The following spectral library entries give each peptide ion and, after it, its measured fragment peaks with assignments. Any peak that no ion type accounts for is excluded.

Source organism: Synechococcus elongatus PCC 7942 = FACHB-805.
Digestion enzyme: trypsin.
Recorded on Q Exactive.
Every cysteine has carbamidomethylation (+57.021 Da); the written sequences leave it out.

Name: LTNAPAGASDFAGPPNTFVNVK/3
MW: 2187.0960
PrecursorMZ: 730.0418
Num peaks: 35
101.0713 13 internal AG-CO
120.0809 88 imm(F)
127.0867 19 internal GP-CO
129.0658 8 internal AG
129.1024 16 y1-H2O
130.0862 10 y1-NH3
141.1020 10 internal AP-CO
147.1127 21 y1
155.0814 20 internal GP
158.0924 7 internal NA-CO
169.0969 15 internal AP
186.0873 7 internal NA
187.1440 100 a2
197.1283 12 b2-H2O
212.1029 7 internal PN
214.1181 7 internal VN
215.1390 44 b2
216.0979 15 internal TN
226.1183 8 internal PAG
246.1808 10 y2
287.1335 6 internal TNA
297.1553 8 internal APAG
311.1710 11 b3-H2O
329.1814 12 b3
343.1969 7 y3-NH3
360.2234 14 y3
400.2182 10 b4
459.2911 8 y4
459.7556 14 y8 2+
499.2154 21 internal PAGASD
508.2820 47 y9 2+
707.4061 6 y6
918.5041 31 y8
1015.5598 17 y9
1072.5771 16 y10
Estimated probability: 0.99